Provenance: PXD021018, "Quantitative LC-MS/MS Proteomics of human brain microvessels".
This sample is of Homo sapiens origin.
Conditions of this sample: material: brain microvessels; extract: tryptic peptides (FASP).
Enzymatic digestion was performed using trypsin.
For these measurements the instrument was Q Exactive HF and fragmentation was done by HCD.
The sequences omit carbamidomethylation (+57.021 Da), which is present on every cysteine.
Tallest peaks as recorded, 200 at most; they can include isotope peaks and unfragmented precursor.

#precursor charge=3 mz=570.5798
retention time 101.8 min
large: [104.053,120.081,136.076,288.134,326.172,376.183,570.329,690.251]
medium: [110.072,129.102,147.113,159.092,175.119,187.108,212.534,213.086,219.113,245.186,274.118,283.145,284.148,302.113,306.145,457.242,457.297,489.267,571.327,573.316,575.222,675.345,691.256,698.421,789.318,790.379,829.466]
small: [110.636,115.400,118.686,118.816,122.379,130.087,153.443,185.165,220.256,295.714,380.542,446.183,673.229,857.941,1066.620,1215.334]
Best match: RECEDVMDWINDK
Conf.: almost certain
Modified residues: only the fixed ones | Molecular formula: C70H108N20O26S2 | Precursor error: -0.5 ppm | Bond coverage: 9 of 12 | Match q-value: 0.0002 | Protein: Spectrin alpha chain, non-erythrocytic 1 (SPTAN1, Q13813) | Protein's organism: Homo sapiens | Peptide ends: one end was not made by the enzyme | Order not shown by the fragments: R1-C3, N11-D12
Identified fragments:
690.251 → b5
104.053 → immonium M
376.183 → y3
789.318 → b6
675.345 → y5
489.267 → y4
691.256 → b5 isotope
159.092 → immonium W
129.102 → y1-H2O
274.118 → internal-DW-CO
302.113 → internal-DW
575.222 → b4
790.379 → y6
147.113 → y1
673.229 → b5-NH3
446.183 → b3
130.087 → y1-NH3